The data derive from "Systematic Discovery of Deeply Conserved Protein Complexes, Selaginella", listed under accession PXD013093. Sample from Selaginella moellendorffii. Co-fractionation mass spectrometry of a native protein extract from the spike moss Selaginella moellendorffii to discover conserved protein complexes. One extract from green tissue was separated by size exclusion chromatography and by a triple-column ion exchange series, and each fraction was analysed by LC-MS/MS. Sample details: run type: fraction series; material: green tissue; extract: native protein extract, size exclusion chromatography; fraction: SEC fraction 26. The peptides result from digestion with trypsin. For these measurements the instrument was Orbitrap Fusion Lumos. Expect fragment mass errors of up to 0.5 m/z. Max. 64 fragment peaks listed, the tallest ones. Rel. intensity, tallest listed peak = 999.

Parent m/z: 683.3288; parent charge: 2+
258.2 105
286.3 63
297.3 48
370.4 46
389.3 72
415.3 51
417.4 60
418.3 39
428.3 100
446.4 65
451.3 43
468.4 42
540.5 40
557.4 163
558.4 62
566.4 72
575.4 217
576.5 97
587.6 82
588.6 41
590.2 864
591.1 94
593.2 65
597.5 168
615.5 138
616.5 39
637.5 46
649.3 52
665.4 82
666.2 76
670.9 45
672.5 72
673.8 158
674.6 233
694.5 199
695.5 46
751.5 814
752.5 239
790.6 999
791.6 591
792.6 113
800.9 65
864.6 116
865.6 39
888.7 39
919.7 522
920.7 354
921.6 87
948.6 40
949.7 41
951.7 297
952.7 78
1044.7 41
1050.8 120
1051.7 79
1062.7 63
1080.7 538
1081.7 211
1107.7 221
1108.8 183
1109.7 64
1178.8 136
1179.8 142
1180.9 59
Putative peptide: WVESLGGADEFR
Estimated probability: 99%
Molecular formula: C61H88N16O20 | Precursor mass error: +5.1 ppm | Explained intensity: 37% | Bonds covered: 10 of 11 | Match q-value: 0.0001 | Organism: Selaginella moellendorffii | Precursor neutral mass: 1364.643 Da | Order not shown by the fragments: F11-R12
Matched peaks: b2 at 286.3, b3 at 415.3, y3 at 451.3, y4 at 566.4, b5-H2O at 597.5, b5 at 615.5, b5 M+1 at 616.5, y5 at 637.5, b6 at 672.5, p-H2O 2+ at 674.6, y6 at 694.5, y6 M+1 at 695.5, y7 at 751.5, y7 M+1 at 752.5, y8 at 864.6, y8 M+1 at 865.6, y9 at 951.7, y9 M+1 at 952.7, b10 at 1044.7, y10-H2O at 1062.7, y10 at 1080.7, y10 M+1 at 1081.7, y11 at 1179.8, y11 M+1 at 1180.9